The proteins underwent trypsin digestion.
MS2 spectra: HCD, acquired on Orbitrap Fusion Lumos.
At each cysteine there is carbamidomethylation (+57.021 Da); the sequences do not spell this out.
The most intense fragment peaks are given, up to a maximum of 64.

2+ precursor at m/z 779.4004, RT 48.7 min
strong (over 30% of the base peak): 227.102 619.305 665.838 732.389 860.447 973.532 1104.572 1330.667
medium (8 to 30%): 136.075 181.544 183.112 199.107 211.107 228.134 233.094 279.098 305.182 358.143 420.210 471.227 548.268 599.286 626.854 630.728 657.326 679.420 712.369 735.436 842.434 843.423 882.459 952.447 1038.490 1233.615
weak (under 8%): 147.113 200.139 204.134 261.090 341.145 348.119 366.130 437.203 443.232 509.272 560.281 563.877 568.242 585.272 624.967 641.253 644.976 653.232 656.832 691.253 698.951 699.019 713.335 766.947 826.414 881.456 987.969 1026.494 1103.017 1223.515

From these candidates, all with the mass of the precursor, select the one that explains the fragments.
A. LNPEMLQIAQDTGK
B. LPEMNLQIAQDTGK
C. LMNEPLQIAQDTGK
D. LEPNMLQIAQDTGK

A - LNPEMLQIAQDTGK.

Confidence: 0.99
Annotated peaks: 147.113: y(1) | 199.107: int PE-CO | 200.139: a(2) | 204.134: y(2) | 211.107: b(2)-NH3 | 227.102: int PE | 228.134: b(2) | 233.094: int EM-CO | 261.090: int EM | 305.182: y(3) | 341.145: int NPE | 358.143: int PEM | 420.210: y(4) | 437.203: b(4)-NH3 | 471.227: int PEML | 548.268: y(5) | 568.242: b(5)-NH3 | 585.272: b(5) | 599.286: int PEMLQ | 619.305: y(6) | 656.832: y(12)-H2O++ | 657.326: y(12)-NH3++ | 665.838: y(12)++ | 712.369: int PEMLQI | 732.389: y(7) | 826.414: b(7) | 842.434: y(8)-H2O | 843.423: y(8)-NH3 | 860.447: y(8) | 973.532: y(9) | 1104.572: y(10) | 1233.615: y(11) | 1330.667: y(12)